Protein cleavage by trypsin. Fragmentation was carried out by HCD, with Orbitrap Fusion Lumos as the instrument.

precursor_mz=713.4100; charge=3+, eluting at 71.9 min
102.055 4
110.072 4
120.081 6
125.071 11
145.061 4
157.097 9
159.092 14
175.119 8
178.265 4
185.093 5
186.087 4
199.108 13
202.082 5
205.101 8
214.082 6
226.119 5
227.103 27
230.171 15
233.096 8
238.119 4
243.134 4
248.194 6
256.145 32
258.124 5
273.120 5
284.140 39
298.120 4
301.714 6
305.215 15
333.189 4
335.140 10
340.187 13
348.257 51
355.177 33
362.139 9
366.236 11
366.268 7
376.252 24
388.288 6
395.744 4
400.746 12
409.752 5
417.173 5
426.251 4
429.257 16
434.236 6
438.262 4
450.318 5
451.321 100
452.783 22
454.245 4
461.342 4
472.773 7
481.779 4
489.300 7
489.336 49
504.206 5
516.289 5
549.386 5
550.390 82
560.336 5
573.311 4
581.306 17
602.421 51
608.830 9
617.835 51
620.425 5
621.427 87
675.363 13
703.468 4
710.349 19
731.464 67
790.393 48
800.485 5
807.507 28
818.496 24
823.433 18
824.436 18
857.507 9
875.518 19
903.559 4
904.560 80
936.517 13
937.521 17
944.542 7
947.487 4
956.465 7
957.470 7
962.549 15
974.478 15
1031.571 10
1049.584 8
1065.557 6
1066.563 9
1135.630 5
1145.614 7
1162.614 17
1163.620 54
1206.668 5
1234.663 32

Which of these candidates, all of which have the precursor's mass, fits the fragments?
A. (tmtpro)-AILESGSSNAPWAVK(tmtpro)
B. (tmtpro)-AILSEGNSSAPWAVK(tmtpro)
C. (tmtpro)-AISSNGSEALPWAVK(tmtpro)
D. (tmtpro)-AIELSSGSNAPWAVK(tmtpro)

Option A, (tmtpro)-AILESGSSNAPWAVK(tmtpro).

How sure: 0.99
Peak annotations:
  102.055 Imm-E
  145.061 int. SG
  159.092 Imm-W
  186.087 int. NA
  202.082 int. SN
  243.134 int. LE
  256.145 int. PW-CO
  258.124 int. WA
  273.120 int. SNA
  284.140 int. PW
  305.215 intact tag
  348.257 a1
  355.177 int. APW
  376.252 b1
  395.744 y4-NH3^2+
  451.321 y1
  452.783 y5^2+
  454.245 int. PWAV
  461.342 a2
  489.336 b2
  550.390 y2
  602.421 b3
  621.427 y3
  703.468 a4
  731.464 b4
  800.485 b5-H2O
  807.507 y4
  818.496 b5
  857.507 b6-H2O
  875.518 b6
  904.560 y5
  944.542 b7-H2O
  962.549 b7
  1031.571 b8-H2O
  1049.584 b8
  1135.630 a9
  1145.614 b9-H2O
  1163.620 b9
  1206.668 a10
  1234.663 b10